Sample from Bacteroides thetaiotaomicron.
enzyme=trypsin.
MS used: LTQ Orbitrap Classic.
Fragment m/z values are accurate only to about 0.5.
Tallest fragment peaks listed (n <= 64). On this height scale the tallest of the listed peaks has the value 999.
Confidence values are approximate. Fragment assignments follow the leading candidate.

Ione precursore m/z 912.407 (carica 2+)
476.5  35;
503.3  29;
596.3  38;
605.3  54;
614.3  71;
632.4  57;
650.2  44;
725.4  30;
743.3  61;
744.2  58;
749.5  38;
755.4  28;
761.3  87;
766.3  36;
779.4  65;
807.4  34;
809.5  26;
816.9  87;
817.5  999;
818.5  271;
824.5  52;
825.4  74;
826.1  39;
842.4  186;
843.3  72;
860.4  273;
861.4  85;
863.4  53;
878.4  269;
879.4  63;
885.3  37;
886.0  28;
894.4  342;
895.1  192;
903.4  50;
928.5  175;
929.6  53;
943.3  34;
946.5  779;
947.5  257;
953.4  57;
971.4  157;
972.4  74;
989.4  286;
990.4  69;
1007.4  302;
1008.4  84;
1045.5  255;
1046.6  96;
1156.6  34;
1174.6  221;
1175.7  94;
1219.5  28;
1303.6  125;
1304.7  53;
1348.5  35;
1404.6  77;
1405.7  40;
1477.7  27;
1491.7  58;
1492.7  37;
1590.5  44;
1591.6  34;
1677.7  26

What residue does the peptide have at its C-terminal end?
Lysine, i.e. K.

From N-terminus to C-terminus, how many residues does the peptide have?
A total of 17 residues.

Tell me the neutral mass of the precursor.
A neutral mass of 1822.799 Da follows from (m/z − 1.00728) × 2.

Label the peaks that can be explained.
503.3 is b6-H2O; 605.3 is y5; 632.4 is b7-H2O; 650.2 is b7; 761.3 is b8-H2O; 779.4 is b8; 817.5 is y7; 818.5 is y7 isotope; 825.4 is y15 2+; 860.4 is b9-H2O; 861.4 is b9-H2O isotope; 878.4 is b9; 879.4 is b9 isotope; 903.4 is parent-H2O 2+; 928.5 is y8-H2O; 929.6 is y8-H2O isotope; 946.5 is y8; 947.5 is y8 isotope; 989.4 is b10-H2O; 1007.4 is b10; 1008.4 is b10 isotope; 1045.5 is y9; 1046.6 is y9 isotope; 1156.6 is y10-H2O; 1174.6 is y10; 1175.7 is y10 isotope; 1219.5 is b12; 1303.6 is y11; 1304.7 is y11 isotope; 1348.5 is b13; 1404.6 is y12; 1405.7 is y12 isotope; 1477.7 is b14; 1491.7 is y13; 1492.7 is y13 isotope; 1677.7 is b16

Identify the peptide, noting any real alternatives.
SSGTSTEEVEPDEELSK (secure)

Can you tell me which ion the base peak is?
Ion: y7. m/z: 817.5. Corresponds to the last 7 residues (PDEELSK), charge 1+.

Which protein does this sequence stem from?
ATPase AAA-2 domain-containing protein (clpC_2, A0A174SX74), residues 72 to 88.